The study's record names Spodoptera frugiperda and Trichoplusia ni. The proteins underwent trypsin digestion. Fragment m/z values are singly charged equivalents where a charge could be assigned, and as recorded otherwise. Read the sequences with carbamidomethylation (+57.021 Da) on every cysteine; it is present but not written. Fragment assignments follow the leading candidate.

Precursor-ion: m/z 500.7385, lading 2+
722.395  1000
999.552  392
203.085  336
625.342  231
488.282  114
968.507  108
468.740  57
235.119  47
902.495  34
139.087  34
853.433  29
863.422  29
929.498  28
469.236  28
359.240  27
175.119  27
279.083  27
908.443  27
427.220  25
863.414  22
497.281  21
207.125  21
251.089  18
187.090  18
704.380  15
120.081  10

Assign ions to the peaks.
175.12 is y1, 207.13 is int(PH-CO), 235.12 is int(PH), 251.09 is a2, 279.08 is b2, 359.24 is y3, 427.22 is y7(2+), 468.74 is p-CH4SO(2+), 488.28 is y4, 625.34 is y5, 704.38 is y6-H2O, 722.40 is y6, 853.43 is y7

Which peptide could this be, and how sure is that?
1) M(ox)MPHELAR (0.99)

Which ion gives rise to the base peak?
m/z 722.395 is due to y6, that is, the last 6 residues (PHELAR), charge 1+.

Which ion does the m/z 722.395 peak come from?
m/z 722.395 is due to y6, that is, the last 6 residues (PHELAR), charge 1+.

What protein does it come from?
acetyl-CoA C-acyltransferase (LOC118277114, A0A9R0DFR1, Spodoptera frugiperda), residues 69 to 76 (other genes whose proteins hold it: 3).

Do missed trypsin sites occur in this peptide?
No site was missed.